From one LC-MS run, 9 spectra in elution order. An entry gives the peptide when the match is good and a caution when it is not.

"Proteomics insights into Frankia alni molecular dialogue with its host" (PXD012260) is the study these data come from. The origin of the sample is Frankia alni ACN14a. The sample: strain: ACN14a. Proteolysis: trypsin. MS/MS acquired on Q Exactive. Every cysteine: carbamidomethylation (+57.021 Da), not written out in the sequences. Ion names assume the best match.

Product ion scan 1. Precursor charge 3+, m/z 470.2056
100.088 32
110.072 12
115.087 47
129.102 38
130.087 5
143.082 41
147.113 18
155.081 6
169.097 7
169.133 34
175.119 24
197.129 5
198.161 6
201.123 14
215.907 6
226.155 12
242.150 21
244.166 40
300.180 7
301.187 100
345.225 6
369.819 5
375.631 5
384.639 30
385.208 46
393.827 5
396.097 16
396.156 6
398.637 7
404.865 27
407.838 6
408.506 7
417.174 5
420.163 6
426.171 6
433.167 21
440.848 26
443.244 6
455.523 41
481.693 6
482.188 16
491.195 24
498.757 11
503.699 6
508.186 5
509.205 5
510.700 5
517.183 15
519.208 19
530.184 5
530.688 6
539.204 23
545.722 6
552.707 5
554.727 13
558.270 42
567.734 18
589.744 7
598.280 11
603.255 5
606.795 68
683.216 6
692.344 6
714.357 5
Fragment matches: no ion series assigned
Sequence: no peptide assigned

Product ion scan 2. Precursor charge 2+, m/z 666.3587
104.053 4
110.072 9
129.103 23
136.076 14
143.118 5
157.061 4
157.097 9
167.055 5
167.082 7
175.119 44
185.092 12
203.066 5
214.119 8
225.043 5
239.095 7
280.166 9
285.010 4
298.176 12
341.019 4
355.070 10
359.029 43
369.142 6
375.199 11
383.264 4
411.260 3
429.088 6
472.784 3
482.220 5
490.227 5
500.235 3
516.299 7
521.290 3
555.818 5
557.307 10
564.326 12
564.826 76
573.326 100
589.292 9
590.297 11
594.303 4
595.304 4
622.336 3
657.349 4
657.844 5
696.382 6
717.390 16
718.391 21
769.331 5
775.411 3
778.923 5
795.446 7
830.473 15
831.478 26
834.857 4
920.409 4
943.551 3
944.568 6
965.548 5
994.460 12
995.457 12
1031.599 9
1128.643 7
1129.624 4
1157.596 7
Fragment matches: immonium Y (136.076); y1 (175.119); y5 (557.307); y10-18^2 (564.326); y10^2 (573.326); p-18^2 (657.349); p-17^2 (657.844); y6-17 (696.382); b7 (775.411); y7-17 (795.446); y9-17 (965.548); b11 (1157.596)
Sequence: ADYGLVRPGVER
How sure: 0.40
Also possible: another sequence or form 0.60
Probably co-isolated: SDPSIIKVDAER, charge 2, m/z 665.35; its peaks: b2 (203.066); y3 (375.199); y4 (490.227); b5 (500.235); y5 (589.292); y6 (717.390); y7 (830.473)

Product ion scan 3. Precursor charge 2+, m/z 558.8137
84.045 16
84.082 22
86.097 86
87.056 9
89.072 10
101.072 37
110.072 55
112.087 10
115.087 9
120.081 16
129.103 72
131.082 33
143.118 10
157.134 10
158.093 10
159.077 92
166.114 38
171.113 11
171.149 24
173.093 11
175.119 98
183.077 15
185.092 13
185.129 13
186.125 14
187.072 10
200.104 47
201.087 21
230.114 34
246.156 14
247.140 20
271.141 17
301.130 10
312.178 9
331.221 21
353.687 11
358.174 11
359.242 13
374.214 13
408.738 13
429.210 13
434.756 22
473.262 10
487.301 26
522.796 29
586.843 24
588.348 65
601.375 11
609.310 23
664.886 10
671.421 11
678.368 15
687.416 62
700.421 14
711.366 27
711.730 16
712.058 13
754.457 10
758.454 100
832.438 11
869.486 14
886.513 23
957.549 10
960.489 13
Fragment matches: immonium Q-17 (84.045); immonium L/I (86.097); immonium Q (101.072); immonium R-17 (112.087); a2 (131.082); int AV-28 (143.118); int LA-28 (157.134); y1-17 (158.093); b2 (159.077); int AV (171.113); y1 (175.119); int LA (185.129); int AQ (200.104); b3 (230.114); y2 (246.156); int AAQ (271.141); b4 (358.174); y3 (359.242); b5 (429.210); y8-18^2 (434.756); y4 (487.301); y5 (588.348); y6 (687.416); y7 (758.454); y8-17 (869.486); y8 (886.513); y9 (957.549)
Sequence: SAAQAVTQLAR as its M+1 isotope
How sure: 0.90
Elemental formula: C46H82N16O16 | Monoisotopic mass: 1114.6095 Da | Share of listed intensity explained: 57%

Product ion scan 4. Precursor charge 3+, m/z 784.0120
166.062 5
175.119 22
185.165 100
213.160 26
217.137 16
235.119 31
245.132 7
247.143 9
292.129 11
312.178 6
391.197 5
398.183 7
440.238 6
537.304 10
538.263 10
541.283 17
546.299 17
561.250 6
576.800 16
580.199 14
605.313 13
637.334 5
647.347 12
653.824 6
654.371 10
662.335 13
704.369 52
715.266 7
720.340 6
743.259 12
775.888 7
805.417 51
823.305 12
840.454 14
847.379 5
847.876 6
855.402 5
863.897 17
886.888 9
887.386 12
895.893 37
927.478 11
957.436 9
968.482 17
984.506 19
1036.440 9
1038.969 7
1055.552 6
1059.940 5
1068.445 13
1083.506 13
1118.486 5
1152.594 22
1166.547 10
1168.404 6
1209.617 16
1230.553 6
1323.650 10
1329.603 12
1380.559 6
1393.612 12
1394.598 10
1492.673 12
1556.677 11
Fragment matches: no ion series assigned
Sequence: not identified

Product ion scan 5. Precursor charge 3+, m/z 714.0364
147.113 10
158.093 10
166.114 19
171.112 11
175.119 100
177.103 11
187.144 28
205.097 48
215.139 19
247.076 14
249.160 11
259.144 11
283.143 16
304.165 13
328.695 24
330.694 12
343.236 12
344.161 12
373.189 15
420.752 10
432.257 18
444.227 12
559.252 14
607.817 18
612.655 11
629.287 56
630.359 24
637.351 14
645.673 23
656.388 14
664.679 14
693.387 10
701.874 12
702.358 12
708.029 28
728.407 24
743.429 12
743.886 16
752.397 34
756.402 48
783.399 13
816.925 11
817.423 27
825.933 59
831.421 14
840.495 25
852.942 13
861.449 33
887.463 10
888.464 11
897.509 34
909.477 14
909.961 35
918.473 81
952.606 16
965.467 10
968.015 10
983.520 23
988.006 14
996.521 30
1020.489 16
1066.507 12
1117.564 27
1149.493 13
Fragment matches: no ion series assigned
Sequence: unassigned

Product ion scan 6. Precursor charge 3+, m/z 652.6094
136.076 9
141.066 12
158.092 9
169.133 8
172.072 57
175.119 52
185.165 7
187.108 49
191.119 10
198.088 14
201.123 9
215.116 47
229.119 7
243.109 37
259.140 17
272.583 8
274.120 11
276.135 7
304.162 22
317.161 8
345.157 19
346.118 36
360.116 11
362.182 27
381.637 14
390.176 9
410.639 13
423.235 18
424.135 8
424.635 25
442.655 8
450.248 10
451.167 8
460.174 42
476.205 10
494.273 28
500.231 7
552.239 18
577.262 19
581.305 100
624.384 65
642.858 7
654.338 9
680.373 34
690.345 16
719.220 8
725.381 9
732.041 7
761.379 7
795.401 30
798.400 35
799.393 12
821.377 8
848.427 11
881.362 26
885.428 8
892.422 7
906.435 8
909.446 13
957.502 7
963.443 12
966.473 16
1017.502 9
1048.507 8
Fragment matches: no ion series assigned
Sequence: none found

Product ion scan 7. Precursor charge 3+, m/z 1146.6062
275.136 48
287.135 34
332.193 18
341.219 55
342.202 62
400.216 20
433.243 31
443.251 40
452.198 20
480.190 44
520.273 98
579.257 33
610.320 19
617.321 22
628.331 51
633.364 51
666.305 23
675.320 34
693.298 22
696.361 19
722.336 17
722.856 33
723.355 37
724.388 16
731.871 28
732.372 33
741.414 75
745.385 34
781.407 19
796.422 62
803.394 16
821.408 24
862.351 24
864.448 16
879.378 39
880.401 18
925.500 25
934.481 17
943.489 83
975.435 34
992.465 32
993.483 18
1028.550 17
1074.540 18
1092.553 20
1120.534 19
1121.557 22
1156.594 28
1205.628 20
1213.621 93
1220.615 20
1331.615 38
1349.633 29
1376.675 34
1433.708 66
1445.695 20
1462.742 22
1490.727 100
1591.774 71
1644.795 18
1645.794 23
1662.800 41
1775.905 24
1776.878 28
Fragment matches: no ion series assigned
Sequence: no peptide assigned
Part of the spectrum fits: DLITGQISTYIADAVVLATGGYGNVFYLSTNAK, charge 3, m/z 1145.93; its peaks: y3 (332.193); b3 (342.202); y4 (433.243); b4 (443.251); y5 (520.273); b6 (628.331); b7 (741.414); y7 (796.422); y8 (943.489); b10 (1092.553); y10 (1156.594); y11 (1213.621); y13 (1433.708); b14 (1462.742); y14 (1490.727); y15 (1591.774); y17 (1775.905)

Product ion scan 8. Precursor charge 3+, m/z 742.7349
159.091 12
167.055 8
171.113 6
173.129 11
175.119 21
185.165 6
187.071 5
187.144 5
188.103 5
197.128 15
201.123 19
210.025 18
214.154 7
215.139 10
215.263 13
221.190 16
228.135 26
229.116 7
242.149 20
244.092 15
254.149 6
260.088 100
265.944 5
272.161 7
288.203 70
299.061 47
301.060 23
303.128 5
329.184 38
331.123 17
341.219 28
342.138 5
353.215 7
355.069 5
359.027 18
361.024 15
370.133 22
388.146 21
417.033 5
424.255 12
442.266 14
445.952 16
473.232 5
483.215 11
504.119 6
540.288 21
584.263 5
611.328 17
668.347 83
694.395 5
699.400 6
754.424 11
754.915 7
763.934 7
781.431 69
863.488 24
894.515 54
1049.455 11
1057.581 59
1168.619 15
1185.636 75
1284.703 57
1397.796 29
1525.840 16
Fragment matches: no ion series assigned
Sequence: no confident match

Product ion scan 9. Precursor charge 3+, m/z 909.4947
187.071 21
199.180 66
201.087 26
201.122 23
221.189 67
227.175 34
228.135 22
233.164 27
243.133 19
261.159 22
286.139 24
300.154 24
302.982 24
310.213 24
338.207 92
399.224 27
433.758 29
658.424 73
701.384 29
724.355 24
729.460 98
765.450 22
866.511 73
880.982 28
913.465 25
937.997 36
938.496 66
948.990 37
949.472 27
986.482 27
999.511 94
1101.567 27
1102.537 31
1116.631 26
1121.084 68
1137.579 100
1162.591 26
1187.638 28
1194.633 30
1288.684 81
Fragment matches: no ion series assigned
Sequence: not identified